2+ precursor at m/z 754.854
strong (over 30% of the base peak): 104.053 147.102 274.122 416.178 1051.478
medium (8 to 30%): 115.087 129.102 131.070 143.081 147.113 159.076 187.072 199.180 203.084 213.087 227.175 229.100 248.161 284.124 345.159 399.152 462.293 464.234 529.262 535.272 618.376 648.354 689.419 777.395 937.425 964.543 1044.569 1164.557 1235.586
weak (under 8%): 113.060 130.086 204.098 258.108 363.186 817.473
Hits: {"AAMALNC[+57.0215]EIATDTK": "probable, 90%"}
PTMs: carbamidomethylation on C7
Formula: C61H105N17O23S2
Calculated mass: 1507.7011 Da
Share of listed intensity explained: 40%
Cleavages seen: 12 of 13
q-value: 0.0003
Source protein: Aspartyl/glutamyl-tRNA(Asn/Gln) amidotransferase subunit B (gatB, A0AAP7T9M6)
Protein positions: 62-75
Observed mass: 1507.693 Da
Assigned peaks: 104.053 is imm M; 274.122 is b3+; 1051.478 is y9+; 535.272 is y5+; 248.161 is y2+; 345.159 is b4+; 1164.557 is y10+; 1235.586 is y11+; 937.425 is y8+; 648.354 is y6+; 464.234 is y4+; 147.113 is y1+; 777.395 is y7+; 143.081 is b2+; 115.087 is a2+; 129.102 is y1-H2O+; 130.086 is y1-NH3+; 363.186 is y3+

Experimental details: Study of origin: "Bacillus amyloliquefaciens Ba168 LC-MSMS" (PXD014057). The sample was obtained from Bacillus amyloliquefaciens. Culture supernatant proteins precipitated with ammonium sulfate, FASP digestion with trypsin, C18 desalting; nanoLC-MS/MS on C18 (60 min gradient) with Q Exactive, positive mode, data-dependent top10 HCD. Conditions of this sample: strain: Ba168 (CGMCC 6462); material: culture supernatant proteins; medium: inorganic nitrogen medium (glucose, ammonium sulfate); time: 72 h; extract: ammonium sulfate precipitate, tryptic digest. Protease: trypsin. Acquisition instrument: Q Exactive.